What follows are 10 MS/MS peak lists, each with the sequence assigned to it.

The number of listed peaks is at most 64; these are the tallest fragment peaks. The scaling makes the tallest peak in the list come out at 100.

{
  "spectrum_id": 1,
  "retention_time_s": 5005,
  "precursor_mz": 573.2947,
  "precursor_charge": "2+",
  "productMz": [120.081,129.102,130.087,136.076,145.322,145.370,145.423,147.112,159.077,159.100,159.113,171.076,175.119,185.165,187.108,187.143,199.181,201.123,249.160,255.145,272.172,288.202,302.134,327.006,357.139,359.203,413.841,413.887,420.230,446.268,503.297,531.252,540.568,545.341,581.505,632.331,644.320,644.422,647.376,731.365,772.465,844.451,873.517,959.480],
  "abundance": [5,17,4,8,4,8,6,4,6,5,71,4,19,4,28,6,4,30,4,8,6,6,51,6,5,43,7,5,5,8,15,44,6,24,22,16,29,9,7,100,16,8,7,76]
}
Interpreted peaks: y7 (731.365), y9 (959.480), a2 (159.113), b3 (302.134), y5 (531.252), y3 (359.203), IS internal (201.123), b2 (187.108), y1 (175.119), y8 (844.451), y2-17 (255.145), y2 (272.172), GDSP internal (357.139)
Best hit: SVDISLGDSPR
Conf.: 0.99
Formula: C47H80N14O19
Monoisotopic mass: 1144.5724 Da
Mass error: +2.1 ppm
Taxon: Homo sapiens
Precursor neutral mass: 1144.575 Da

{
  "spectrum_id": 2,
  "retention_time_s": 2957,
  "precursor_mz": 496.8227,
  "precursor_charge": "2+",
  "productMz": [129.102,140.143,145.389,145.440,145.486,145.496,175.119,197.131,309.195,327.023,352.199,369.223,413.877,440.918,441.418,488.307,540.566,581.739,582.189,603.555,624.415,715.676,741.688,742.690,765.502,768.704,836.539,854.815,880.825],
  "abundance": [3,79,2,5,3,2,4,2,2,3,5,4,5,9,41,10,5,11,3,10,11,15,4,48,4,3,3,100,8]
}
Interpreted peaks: b6 (624.415), parent-17^2 (488.307), y3-17 (352.199), y3 (369.223), y1 (175.119), y7 (765.502), y8 (836.539)
Best hit: RAALLVPPR
Conf.: 0.90
Formula: C45H81N15O10
Monoisotopic mass: 991.6291 Da
Mass error: +1.8 ppm
Taxon: Homo sapiens
Precursor neutral mass: 991.631 Da

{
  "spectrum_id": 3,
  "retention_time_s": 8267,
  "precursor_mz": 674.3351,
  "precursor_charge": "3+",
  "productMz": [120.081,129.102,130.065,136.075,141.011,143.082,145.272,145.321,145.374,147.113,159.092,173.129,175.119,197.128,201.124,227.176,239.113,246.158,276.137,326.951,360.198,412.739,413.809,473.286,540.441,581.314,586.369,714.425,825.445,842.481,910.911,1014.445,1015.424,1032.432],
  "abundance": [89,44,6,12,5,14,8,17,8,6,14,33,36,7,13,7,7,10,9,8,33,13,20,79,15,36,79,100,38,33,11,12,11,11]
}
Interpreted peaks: y6 (714.425), imm. F (120.081), y4 (473.286), y5 (586.369), y7-17 (825.445), y1 (175.119), y3 (360.198), y7 (842.481), b2 (143.082), b10-18 (1014.445), b10 (1032.432), b10-17 (1015.424), y2 (246.158), FQ internal (276.137), LL internal (227.176)
Best hit: AADDSKEVESFQQLLNAR
Conf.: 0.99
Formula: C85H137N25O32
Monoisotopic mass: 2019.9861 Da
Mass error: -1.3 ppm
Taxon: Homo sapiens
Precursor neutral mass: 2019.983 Da

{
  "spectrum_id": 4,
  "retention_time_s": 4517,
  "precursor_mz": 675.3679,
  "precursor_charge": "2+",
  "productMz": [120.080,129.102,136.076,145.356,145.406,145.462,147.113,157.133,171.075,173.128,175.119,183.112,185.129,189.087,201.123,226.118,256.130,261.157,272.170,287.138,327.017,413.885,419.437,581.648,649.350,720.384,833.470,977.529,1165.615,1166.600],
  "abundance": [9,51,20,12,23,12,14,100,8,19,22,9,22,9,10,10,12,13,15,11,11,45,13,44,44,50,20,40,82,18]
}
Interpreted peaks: a2 (157.133), y12 (1165.615), y1-18 (129.102), y7 (720.384), y6 (649.350), y10 (977.529), b2 (185.129), y8 (833.470), IS-28 internal (173.128), y1 (147.113), y2 (261.157), IS internal (201.123), ST internal (189.087), IS-18 internal (183.112), ST-18 internal (171.075)
Best hit: AISTGSLASSTLNK
Conf.: 0.99
Formula: C56H100N16O22
Monoisotopic mass: 1348.7198 Da
Mass error: +1.1 ppm
Taxon: Homo sapiens
Precursor neutral mass: 1348.721 Da

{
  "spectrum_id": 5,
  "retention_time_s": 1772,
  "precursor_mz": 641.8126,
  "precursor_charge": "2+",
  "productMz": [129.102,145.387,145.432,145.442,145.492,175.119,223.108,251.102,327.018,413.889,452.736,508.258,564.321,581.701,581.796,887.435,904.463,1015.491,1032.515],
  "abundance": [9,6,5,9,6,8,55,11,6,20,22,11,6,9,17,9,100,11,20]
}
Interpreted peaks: y7 (904.463), a2 (223.108), y7^2 (452.736), y8 (1032.515), b2 (251.102), y8-17 (1015.491), y7-17 (887.435), y1 (175.119), y4 (564.321)
Best hit: SYQPNENKFR
Conf.: 0.90
Formula: C56H83N17O18
Monoisotopic mass: 1281.6102 Da
Mass error: +0.3 ppm
Taxon: Homo sapiens
Precursor neutral mass: 1281.611 Da

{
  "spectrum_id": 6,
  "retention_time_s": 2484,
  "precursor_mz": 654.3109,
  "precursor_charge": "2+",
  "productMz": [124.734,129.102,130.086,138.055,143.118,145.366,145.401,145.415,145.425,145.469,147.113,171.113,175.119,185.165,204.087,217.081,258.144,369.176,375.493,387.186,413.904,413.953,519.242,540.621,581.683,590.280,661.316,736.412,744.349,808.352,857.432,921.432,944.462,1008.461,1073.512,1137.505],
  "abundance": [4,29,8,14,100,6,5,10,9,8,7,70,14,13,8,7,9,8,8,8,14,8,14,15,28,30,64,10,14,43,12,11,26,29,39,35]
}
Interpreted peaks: a2 (143.118), b2 (171.113), y6 (661.316), y7 (808.352), y10-64 (1073.512), y10 (1137.505), y5 (590.280), y1-18 (129.102), y9 (1008.461), y4 (519.242), y7-64 (744.349), y8-64 (857.432), y8 (921.432), y2-18 (258.144), y1-17 (130.086), b4 (387.186), b4-18 (369.176), y1 (147.113), ES internal (217.081)
Best hit: AVESLM(ox)AANEEK
Conf.: 0.99
Formula: C53H90N14O22S
Monoisotopic mass: 1306.6075 Da
Mass error: -0.2 ppm
Taxon: Homo sapiens
Precursor neutral mass: 1306.607 Da

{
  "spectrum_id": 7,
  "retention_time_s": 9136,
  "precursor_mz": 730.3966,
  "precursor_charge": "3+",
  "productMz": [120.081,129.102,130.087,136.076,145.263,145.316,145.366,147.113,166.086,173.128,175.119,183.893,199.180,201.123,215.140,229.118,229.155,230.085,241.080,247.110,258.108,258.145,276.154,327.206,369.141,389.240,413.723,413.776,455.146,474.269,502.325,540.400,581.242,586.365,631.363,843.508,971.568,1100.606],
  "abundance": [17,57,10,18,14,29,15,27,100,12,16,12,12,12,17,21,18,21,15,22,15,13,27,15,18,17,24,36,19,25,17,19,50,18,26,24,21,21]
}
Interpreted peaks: y1-18 (129.102), y2 (276.154), y1 (147.113), y5 (631.363), y7 (843.508), b2 (247.110), y8 (971.568), y9 (1100.606), y4 (502.325), y3 (389.240), y2-18 (258.145), y1-17 (130.087)
Best hit: VM(ox)SGKLTVQEEQIVELIEK
Conf.: 0.99
Formula: C95H165N23O33S
Monoisotopic mass: 2188.1661 Da
Mass error: +0.9 ppm
Taxon: Homo sapiens
Precursor neutral mass: 2188.168 Da

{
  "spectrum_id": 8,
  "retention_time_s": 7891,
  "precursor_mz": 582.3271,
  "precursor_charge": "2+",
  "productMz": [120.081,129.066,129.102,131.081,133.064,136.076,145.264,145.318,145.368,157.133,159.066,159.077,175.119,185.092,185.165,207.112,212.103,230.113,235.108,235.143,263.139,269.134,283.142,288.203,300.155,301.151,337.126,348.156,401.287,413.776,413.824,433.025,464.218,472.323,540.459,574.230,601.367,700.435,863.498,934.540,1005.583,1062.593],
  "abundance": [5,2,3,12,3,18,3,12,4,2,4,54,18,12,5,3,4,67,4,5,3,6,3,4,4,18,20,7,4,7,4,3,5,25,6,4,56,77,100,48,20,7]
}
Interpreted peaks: b3 (230.113), b2 (159.077), y8 (934.540), y4 (472.323), y9 (1005.583), y1 (175.119), imm. Y (136.076), a2 (131.081), y10 (1062.593), DAI internal (300.155), b3-18 (212.103), GA internal (129.066)
Best hit: TGAIYDAILAR
Conf.: 0.95
Formula: C52H86N14O16
Monoisotopic mass: 1162.6346 Da
Mass error: +4.3 ppm
Taxon: Homo sapiens
Precursor neutral mass: 1162.640 Da

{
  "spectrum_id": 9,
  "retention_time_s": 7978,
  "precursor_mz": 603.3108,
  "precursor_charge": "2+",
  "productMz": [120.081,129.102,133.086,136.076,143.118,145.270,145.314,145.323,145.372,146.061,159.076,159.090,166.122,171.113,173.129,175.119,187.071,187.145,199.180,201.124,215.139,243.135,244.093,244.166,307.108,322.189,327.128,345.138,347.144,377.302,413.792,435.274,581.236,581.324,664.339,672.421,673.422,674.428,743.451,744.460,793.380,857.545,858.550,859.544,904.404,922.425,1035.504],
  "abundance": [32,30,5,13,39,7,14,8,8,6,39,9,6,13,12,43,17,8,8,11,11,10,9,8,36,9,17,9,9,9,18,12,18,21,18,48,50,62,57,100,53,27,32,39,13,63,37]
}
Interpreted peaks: y7 (922.425), y6 (793.380), y1 (175.119), a2 (143.118), y8 (1035.504), imm. F (120.081), y5 (664.339), y7-18 (904.404), b2 (171.113), y3 (435.274), y2 (322.189)
Best hit: GLLEENDIFR
Conf.: 0.99
Formula: C53H84N14O18
Monoisotopic mass: 1204.6088 Da
Mass error: -1.5 ppm
Taxon: Homo sapiens
Precursor neutral mass: 1204.607 Da

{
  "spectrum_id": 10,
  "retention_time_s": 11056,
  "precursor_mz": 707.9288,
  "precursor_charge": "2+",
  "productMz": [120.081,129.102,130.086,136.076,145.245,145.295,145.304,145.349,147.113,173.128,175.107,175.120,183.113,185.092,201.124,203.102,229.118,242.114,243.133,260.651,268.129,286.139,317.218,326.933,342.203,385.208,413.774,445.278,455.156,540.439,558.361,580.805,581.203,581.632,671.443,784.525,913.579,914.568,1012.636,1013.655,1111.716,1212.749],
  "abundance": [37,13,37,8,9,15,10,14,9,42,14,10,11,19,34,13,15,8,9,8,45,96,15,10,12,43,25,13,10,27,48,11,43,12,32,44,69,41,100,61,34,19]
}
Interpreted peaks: y9 (1012.636), b3-18 (286.139), y8 (913.579), y5 (558.361), y7 (784.525), b4-18 (385.208), TV-28 internal (173.128), y1-17 (130.086), TV internal (201.124), y10 (1111.716), y6 (671.443), y11 (1212.749), b2-18 (185.092), y3 (317.218), VE internal (229.118), a2 (175.107), y4 (445.278), y1-18 (129.102), b2 (203.102), VEI internal (342.203), TV-18 internal (183.113), EI internal (243.133), y1 (147.113)
Best hit: TTTVVEIILQAVK
Conf.: 0.99
Formula: C64H115N15O20
Monoisotopic mass: 1413.8443 Da
Mass error: -0.9 ppm
Taxon: Homo sapiens
Precursor neutral mass: 1413.843 Da

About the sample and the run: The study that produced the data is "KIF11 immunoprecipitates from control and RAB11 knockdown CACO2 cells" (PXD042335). The sample was sourced from Homo sapiens. Conditions of this sample: strain: Caco2; material: cell lysate immunoprecipitate; genotype: RAB11 knockdown; treatment: anti-KIF11 immunoprecipitation. The protease here was trypsin. The peptide ions were fragmented by HCD; the mass spectrometer was Q Exactive HF.